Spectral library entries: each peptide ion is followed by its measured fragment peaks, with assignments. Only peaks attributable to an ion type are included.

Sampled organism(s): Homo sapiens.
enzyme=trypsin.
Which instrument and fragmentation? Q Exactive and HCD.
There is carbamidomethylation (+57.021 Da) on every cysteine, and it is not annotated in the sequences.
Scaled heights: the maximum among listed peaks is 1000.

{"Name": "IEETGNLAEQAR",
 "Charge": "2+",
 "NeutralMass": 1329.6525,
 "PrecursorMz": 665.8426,
 "msms": {"101.072": [89, "Imm-Q"], "102.057": [164, "Imm-E"], "175.121": [248, "y1"], "213.092": [98, "int. ET-H2O"], "215.142": [964, "a2"], "231.101": [81, "int. ET"], "241.084": [107, "int. EE-H2O"], "243.137": [1000, "b2"], "246.159": [118, "y2"], "259.095": [130, "int. EE"], "273.123": [70, "int. TGN"], "372.181": [159, "b3"], "374.221": [218, "y3"], "386.208": [68, "int. TGNL"], "503.265": [332, "y4"], "574.301": [823, "y5"], "626.290": [72, "b6-H2O"], "687.387": [347, "y6"], "801.426": [226, "y7"], "858.452": [734, "y8"], "959.502": [840, "y9"], "1070.539": [158, "y10-H2O"], "1071.510": [111, "y10-NH3"], "1088.546": [949, "y10"], "1217.594": [247, "y11"]}}
Reliability: 0.99

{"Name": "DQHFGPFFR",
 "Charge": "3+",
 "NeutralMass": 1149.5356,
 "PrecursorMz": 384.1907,
 "msms": {"88.040": [421, "a1"], "110.072": [419, "Imm-H"], "120.082": [935, "Imm-F"], "175.121": [392, "y1"], "283.661": [383, "y4++"], "305.168": [154, "y2-NH3"], "322.191": [874, "y2"], "381.156": [194, "b3"], "469.261": [1000, "y3"], "566.316": [285, "y4"], "585.251": [295, "b5"], "623.334": [216, "y5"]}}
Reliability: 0.99

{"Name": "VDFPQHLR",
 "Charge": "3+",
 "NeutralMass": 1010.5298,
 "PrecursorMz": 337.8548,
 "msms": {"72.082": [1000, "Imm-V"], "84.045": [45, "Imm-Q-NH3"], "86.097": [230, "Imm-L/I"], "88.041": [26, "Imm-D"], "110.073": [82, "Imm-H"], "120.082": [215, "Imm-F"], "175.121": [119, "y1"], "187.110": [67, "a2"], "226.122": [72, "int. PQ"], "288.207": [54, "y2"], "325.694": [520, "y5++"], "399.225": [106, "y6++"], "425.267": [156, "y3"], "553.326": [123, "y4"], "650.381": [346, "y5"]}}
Reliability: 0.99